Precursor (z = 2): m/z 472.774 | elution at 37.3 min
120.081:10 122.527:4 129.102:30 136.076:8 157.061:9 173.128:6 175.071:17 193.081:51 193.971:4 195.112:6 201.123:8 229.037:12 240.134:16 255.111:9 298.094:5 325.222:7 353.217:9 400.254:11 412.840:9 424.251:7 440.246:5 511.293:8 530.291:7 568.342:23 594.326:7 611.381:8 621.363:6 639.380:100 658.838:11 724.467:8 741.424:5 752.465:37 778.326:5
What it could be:
#1 KSLAPAAISS: 0.90
PTMs: none
Matched intensity: 65%
Bonds covered: 4 of 9
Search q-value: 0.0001
Source protein: Protein bassoon (BSN, Q9UPA5)
Location: 3346-3355
Organism: Homo sapiens
Neutral mass: 943.533 Da
Order not fixed by the main ion series: K1-A4, P5-A6
Peak annotations: 173.13 = SL-CO internal, 175.07 = y2-H2O, 193.08 = y2, 201.12 = SL internal, 240.13 = APA internal, 353.22 = LAPA internal, 400.25 = b4, 440.25 = PAAIS internal, 568.34 = b6, 611.38 = a7, 621.36 = b7-H2O, 639.38 = b7, 724.47 = a8, 752.47 = b8

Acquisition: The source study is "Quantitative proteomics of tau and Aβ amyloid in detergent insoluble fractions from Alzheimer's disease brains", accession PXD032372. Source organism: Homo sapiens. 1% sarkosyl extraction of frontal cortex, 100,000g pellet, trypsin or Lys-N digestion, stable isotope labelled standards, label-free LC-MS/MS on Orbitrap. Sample conditions: material: frontal cortex; clinical group: Alzheimer's disease. Digestion was done with Lys-N. MS instrument: Orbitrap Eclipse | fragmentation: HCD.